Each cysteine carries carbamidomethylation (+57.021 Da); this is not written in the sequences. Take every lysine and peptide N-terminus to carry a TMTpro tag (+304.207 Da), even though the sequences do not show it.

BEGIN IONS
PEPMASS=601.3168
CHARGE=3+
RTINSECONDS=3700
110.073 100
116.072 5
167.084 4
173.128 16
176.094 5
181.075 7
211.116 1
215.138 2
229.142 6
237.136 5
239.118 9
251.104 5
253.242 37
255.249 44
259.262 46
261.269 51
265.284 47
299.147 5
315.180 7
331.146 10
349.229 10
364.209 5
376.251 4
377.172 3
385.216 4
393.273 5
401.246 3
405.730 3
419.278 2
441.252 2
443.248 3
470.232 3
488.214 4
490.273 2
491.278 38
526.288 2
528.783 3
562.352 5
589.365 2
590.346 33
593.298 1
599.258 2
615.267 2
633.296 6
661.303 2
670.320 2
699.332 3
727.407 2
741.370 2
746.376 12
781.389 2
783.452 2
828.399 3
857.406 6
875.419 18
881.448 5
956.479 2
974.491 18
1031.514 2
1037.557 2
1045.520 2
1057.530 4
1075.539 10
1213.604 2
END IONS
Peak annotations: {"110.07": "imm H", "237.14": "int VH", "364.21": "b4 2+", "376.25": "b1", "405.73": "b5-H2O 2+", "443.25": "int TVEL", "488.21": "y4-NH3", "491.28": "b2", "528.78": "b7 2+", "562.35": "a3", "590.35": "b3", "633.30": "y5", "727.41": "b4", "741.37": "b11-NH3 2+", "746.38": "y6", "857.41": "y7-H2O", "875.42": "y7", "956.48": "y8-H2O", "974.49": "y8", "1057.53": "y9-H2O", "1075.54": "y9"}
Top hit: ADVHTVELQNSER, 0.99
PTMs: only the fixed ones
Elemental formula: C69[13C]7H125N21[15N]2O27
Theoretical neutral mass: 1800.9291 Da
Cleavages seen: 8 of 12
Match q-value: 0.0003
Neutral mass: 1800.929 Da

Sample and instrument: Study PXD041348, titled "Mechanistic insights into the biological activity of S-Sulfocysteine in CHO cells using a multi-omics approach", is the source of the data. Biological source: Cricetulus griseus. Sample details: run type: fraction series; strain: CHO-K1 GS; material: cells; extract: tryptic peptides, high pH reversed-phase fraction; fraction: fraction 1. Digestion enzyme: trypsin. Instrument: timsTOF Pro.